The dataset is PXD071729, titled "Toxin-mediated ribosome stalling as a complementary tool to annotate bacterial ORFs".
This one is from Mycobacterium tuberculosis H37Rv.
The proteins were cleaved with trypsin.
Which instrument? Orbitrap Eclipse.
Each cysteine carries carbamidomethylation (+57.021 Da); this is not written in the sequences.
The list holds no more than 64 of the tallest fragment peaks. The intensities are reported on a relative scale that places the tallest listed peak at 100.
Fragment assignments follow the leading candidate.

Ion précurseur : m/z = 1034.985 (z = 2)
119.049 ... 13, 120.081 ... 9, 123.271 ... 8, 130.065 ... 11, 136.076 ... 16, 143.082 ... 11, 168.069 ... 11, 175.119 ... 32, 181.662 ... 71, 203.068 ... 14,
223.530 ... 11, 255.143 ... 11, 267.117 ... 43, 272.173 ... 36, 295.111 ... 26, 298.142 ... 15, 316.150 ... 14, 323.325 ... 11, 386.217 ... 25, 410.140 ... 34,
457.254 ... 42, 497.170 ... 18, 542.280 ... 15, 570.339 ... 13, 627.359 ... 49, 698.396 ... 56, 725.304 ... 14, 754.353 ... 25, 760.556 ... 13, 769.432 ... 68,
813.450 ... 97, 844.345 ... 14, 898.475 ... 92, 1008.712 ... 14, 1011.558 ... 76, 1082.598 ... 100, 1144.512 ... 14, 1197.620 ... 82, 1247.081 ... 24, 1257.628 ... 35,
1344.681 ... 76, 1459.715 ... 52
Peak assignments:
175.119 → y1
272.173 → y2
386.217 → y3
457.254 → y4
570.339 → y5
627.359 → y6
698.396 → y7
769.432 → y8
898.475 → y9
1011.558 → y10
1082.598 → y11
1197.620 → y12
1344.681 → y13
1459.715 → y14
295.111 → b2
410.140 → b3
497.170 → b4
255.143 → y2-NH3
267.117 → a2
143.082 → internal AA
203.068 → internal DS
298.142 → internal DSL-H2O
316.150 → internal DSL
120.081 → imm. F
136.076 → imm. Y
Match: MYDSLDFDALEAAGIANPR - 0.99
Modified residues: none
Molecular formula: C90H137N23O31S
Calculated monoisotopic mass: 2067.9572 Da
Explained intensity: 72%
Bond coverage: 17 of 18
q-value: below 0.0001
Protein match: Uncharacterized protein Rv2212 (Rv2212, P9WMU7)
Species: Mycobacterium tuberculosis
Observed mass: 2067.955 Da